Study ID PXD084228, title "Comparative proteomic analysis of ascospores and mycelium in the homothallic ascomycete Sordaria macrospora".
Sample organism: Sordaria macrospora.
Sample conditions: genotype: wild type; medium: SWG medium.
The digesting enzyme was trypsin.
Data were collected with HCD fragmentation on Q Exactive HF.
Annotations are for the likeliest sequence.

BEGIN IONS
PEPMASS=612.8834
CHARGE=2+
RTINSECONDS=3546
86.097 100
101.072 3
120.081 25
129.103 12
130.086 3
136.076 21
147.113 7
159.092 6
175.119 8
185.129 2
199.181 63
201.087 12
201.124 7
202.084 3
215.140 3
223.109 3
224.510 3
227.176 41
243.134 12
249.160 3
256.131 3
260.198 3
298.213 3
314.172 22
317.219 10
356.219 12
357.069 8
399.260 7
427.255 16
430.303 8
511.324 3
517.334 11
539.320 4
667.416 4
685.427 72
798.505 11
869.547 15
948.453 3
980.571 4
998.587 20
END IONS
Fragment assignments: 86.097 -> L/I immonium, 129.103 -> y1-H2O, 130.086 -> y1-NH3, 147.113 -> y1, 185.129 -> AL internal, 199.181 -> a2, 201.087 -> EA internal, 201.124 -> SL internal, 215.140 -> LE-CO internal, 227.176 -> b2, 243.134 -> LE internal, 256.131 -> PAS internal, 260.198 -> y2, 314.172 -> LEA internal, 317.219 -> y3, 356.219 -> b3, 399.260 -> a4, 427.255 -> b4, 430.303 -> y4, 517.334 -> y5, 539.320 -> PASLGL internal, 667.416 -> y7-H2O, 685.427 -> y7, 798.505 -> y8, 869.547 -> y9, 980.571 -> y10-H2O, 998.587 -> y10
Peptide call: ILEALPASLGLK (confident)
PTMs: none
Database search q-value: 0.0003
From protein: homoisocitrate dehydrogenase (SMACR_00496, A0A8S9A0K1)
Species: Sordaria macrospora